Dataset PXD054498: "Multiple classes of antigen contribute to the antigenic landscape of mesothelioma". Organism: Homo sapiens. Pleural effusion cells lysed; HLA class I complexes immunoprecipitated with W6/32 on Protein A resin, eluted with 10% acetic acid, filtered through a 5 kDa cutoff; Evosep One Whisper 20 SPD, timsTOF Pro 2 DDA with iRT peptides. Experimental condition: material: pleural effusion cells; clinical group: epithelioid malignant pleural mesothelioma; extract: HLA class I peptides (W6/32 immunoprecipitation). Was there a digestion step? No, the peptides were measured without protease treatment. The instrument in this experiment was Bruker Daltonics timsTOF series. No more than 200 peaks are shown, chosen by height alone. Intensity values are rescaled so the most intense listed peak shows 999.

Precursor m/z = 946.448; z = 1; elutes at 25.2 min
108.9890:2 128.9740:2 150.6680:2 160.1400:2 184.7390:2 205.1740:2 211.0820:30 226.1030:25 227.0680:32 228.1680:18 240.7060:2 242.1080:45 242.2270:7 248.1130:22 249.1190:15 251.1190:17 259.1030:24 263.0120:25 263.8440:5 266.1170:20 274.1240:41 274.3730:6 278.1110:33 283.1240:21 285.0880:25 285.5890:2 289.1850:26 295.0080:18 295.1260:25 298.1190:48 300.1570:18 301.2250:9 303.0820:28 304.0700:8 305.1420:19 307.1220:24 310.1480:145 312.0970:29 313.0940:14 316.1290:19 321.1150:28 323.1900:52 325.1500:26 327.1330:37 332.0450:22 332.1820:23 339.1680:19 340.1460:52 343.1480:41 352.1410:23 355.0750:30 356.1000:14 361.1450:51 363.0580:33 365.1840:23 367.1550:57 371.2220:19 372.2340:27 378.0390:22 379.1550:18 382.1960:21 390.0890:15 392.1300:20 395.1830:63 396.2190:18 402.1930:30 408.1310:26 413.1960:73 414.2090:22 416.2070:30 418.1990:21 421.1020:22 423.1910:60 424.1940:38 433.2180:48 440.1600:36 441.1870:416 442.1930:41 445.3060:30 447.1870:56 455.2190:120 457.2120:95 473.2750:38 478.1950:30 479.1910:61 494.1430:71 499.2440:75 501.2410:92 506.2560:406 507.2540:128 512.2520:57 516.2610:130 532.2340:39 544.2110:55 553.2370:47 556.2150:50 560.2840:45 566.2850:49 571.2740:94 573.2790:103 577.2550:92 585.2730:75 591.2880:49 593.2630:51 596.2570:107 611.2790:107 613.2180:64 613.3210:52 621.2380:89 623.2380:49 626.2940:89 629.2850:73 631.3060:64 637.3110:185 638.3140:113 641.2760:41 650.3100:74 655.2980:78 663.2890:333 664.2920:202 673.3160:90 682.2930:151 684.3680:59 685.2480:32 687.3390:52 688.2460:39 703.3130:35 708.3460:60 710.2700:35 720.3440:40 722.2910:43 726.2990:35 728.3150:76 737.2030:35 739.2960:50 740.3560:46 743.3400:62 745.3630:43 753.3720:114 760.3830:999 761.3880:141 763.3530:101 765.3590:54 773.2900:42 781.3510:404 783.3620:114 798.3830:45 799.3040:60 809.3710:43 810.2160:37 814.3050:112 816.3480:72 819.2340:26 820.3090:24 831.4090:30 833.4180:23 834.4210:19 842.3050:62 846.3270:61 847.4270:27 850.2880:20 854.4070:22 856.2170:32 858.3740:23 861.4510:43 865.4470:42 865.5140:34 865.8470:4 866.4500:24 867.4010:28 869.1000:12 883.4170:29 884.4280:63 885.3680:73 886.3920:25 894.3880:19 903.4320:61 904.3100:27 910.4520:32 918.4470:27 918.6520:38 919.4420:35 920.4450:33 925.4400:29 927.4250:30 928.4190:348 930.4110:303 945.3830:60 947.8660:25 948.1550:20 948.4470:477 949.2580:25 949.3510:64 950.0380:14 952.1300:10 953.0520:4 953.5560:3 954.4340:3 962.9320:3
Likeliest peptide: HTAMPGSVF [0.99]
Formula: C42H63N11O12S; Calculated mass: 945.4378 Da; Matched intensity: 24%; Bond coverage: 6 of 8; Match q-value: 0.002; Protein: Chemerin-like receptor 1 (CMKLR1, Q99788); Position in protein: 286-294; Species: Homo sapiens; Measured neutral mass: 945.441 Da
Peak annotations:
m/z 242.1080: PGS internal
m/z 310.1480: b3
m/z 413.1960: a4
m/z 423.1910: b4-H2O
m/z 441.1870: b4
m/z 442.1930: b4 13C
m/z 506.2560: y5
m/z 507.2540: y5 13C
m/z 577.2550: b6-H2O
m/z 637.3110: y6
m/z 638.3140: y6 13C
m/z 682.2930: b7
m/z 708.3460: y7
m/z 753.3720: a8
m/z 763.3530: b8-H2O
m/z 781.3510: b8
m/z 809.3710: y8
m/z 928.4190: prec-H2O
Likely also present: DAPPPYSSI (1+, m/z 946.44): y5 566.2850, b7 728.3150, y7 760.3830, y8 831.4090